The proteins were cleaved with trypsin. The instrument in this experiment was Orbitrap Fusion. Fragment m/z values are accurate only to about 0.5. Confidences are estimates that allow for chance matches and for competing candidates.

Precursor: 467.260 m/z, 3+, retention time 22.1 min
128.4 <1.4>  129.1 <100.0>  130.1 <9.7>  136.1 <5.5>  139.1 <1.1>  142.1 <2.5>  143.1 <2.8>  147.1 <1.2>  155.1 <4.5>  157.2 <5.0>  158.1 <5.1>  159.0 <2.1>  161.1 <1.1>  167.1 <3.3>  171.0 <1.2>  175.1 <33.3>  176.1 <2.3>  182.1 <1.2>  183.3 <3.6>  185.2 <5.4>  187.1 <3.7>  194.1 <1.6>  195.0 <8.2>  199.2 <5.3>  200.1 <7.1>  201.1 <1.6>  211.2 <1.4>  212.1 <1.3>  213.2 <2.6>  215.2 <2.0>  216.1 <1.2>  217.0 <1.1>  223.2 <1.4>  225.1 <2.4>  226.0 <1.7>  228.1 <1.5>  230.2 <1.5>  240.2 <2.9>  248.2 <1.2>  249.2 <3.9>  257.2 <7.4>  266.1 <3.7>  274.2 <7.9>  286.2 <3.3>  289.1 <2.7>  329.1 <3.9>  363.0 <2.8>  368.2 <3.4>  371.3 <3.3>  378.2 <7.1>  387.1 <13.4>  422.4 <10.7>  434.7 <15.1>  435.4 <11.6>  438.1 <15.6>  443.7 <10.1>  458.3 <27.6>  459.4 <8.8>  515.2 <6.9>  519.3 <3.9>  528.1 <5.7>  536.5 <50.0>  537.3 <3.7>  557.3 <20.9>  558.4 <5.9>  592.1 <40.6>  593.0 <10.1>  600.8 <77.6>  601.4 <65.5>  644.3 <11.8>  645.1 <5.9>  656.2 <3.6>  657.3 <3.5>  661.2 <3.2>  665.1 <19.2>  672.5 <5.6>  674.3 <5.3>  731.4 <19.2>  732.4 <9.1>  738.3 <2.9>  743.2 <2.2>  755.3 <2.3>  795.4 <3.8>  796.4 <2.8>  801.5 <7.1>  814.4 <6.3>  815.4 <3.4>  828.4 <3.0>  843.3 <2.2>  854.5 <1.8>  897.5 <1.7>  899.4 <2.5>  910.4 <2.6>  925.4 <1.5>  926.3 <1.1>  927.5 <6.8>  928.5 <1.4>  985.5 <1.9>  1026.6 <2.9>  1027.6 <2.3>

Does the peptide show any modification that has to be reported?
No, nothing to report.

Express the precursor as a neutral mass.
1398.758 Da, which is the difference m/z − 1.00728 multiplied by 3.

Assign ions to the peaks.
y1+	175.1
y2+	274.2
y3+	387.1
y4+	458.3
y5+	557.3
y6+	672.5
y7+	801.5
y9++	536.5
y10++	600.8
y11++	665.1
y11+++	443.7
b2+	200.1
b7+	843.3
b7++	422.4
y1-H2O+	157.2
y1-NH3+	158.1
y2-NH3+	257.2
y4+ isotope	459.4
y5+ isotope	558.4

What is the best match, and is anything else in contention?
AKENREDVAIVR
Confidence: 99%
Other candidates: none

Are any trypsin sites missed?
2 left uncut: after K2 and R5.